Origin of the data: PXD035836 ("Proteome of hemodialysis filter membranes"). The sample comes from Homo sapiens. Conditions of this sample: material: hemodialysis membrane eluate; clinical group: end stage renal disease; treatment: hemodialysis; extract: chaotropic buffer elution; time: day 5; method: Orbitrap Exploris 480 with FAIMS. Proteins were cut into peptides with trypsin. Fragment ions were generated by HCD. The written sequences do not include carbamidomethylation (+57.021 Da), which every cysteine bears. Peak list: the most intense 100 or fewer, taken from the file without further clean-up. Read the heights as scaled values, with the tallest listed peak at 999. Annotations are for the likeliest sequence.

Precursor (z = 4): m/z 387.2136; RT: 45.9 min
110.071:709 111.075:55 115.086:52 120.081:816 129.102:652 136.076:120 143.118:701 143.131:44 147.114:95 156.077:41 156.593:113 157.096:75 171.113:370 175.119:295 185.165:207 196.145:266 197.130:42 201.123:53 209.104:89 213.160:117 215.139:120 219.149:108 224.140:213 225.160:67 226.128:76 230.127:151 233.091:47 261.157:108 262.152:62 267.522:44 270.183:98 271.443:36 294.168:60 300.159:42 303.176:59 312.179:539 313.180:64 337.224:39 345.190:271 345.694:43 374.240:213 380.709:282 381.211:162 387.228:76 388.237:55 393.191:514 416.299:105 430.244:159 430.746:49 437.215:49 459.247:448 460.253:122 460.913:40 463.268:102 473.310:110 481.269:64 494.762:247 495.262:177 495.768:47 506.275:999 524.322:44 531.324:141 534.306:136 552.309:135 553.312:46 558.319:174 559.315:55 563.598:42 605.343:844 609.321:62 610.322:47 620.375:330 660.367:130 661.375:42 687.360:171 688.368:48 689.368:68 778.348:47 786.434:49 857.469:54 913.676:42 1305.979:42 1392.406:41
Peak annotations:
* 120.08 = immonium F
* 110.07 = immonium H
* 143.12 = internal LG-28
* 312.18 = y2
* 459.25 = y3
* 171.11 = internal LG
* 175.12 = y1
* 380.71 = b8^2+
* 345.19 = b7^2+
* 494.76 = b10^2+
* 224.14 = b2-18
* 495.26 = b10^2+ 13C
* 558.32 = y4
* 687.36 = y5
* 381.21 = b8^2+ 13C
* 430.24 = b9^2+
* 230.13 = y3^2+
* 534.31 = b6-18
* 552.31 = b6
* 460.25 = y3 13C
* 156.59 = y2^2+
* 463.27 = b5-18
* 209.10 = internal AH
* 689.37 = b7
* 313.18 = y2 13C
* 609.32 = b12-17^2+
* 294.17 = y2-18
* 111.08 = immonium H 13C
* 857.47 = y7
* 437.22 = internal HAVE
* 786.43 = y6
* 430.75 = b9^2+ 13C
* 688.37 = y5 13C
* 495.77 = b10^2+ 13C2
* 553.31 = b6 13C
* 524.32 = a6
* 345.69 = b7^2+ 13C
* 661.38 = a7
* 337.22 = b3-18
Likeliest peptide: QLLGS(-h2o)AHAVEVFHR
Conf.: 80%
Alternative assignments: none close